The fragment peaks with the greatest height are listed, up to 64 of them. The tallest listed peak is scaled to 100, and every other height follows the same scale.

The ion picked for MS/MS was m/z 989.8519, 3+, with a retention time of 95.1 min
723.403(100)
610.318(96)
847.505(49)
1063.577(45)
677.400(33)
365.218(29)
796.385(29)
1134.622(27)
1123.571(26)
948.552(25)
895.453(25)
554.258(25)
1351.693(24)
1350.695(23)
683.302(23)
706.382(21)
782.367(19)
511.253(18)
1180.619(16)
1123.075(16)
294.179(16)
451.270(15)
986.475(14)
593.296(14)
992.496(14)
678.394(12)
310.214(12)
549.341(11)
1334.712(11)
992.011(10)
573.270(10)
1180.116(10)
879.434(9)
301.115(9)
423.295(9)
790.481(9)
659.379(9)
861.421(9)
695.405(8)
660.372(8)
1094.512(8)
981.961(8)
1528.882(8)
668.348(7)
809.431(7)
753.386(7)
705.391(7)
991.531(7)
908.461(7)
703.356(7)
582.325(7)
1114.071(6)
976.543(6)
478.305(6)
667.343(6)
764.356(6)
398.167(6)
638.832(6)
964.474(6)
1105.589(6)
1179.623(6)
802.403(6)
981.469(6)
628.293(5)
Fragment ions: y2 294.179 | b3 301.115 | int. PLV 310.214 | y3 365.218 | b4 398.167 | int. PLVL 423.295 | y4 478.305 | b5 511.253 | y5 549.341 | a6 582.325 | b6-NH3 593.296 | b6 610.318 | y6-NH3 660.372 | y6 677.400 | a7 695.405 | b7-H2O 705.391 | b7-NH3 706.382 | b7 723.403 | y21-H2O^2 1114.071 | y21^2 1123.075 | y21^2 iso1 1123.571 | y22^2 1179.623 | y22^2 iso1 1180.116 | y22^2 iso2 1180.619
Putative peptide: NGEPLVLPNENIEVISEADTGVQALAFK - 90%
Modified residues: none
Molecular formula: C131H211N33O45
Calculated mass: 2966.5237 Da
Explained intensity: 47%
Bond coverage: 10 of 27
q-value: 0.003
Neutral mass: 2966.534 Da

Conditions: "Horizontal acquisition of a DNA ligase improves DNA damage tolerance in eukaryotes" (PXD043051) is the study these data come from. Taxon: Adineta vaga. Recorded for this sample: material: whole animal soluble protein extract. The digest was prepared with trypsin. Acquisition was done on timsTOF Pro.